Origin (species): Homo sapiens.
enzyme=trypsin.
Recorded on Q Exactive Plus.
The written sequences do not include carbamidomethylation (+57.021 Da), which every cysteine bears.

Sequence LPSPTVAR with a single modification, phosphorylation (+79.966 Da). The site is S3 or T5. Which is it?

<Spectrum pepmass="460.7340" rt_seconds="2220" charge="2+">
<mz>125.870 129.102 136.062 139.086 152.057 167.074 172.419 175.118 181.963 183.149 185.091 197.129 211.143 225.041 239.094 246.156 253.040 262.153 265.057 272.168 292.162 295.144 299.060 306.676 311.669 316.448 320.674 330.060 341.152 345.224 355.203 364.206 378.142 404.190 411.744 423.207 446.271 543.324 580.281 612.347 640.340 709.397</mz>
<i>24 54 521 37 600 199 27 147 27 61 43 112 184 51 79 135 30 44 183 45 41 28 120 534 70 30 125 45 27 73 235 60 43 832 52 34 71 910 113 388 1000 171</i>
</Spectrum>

Checked against y5++ at 272.168, y4 at 446.271 and y5 at 543.324: S3 fits, no fit for T5. The answer is S3, corresponding to LPS(ph)PTVAR.

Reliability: 0.99
Identified fragments: 175.118: y1, 183.149: a2, 211.143: b2, 246.156: y2, 265.057: PS(ph) internal, 272.168: y5++, 306.676: y6-H3PO4++, 345.224: y3, 355.203: y7-H3PO4++, 378.142: b3, 404.190: y7++, 411.744: parent-H3PO4++, 446.271: y4, 543.324: y5, 612.347: y6-H3PO4, 709.397: y7-H3PO4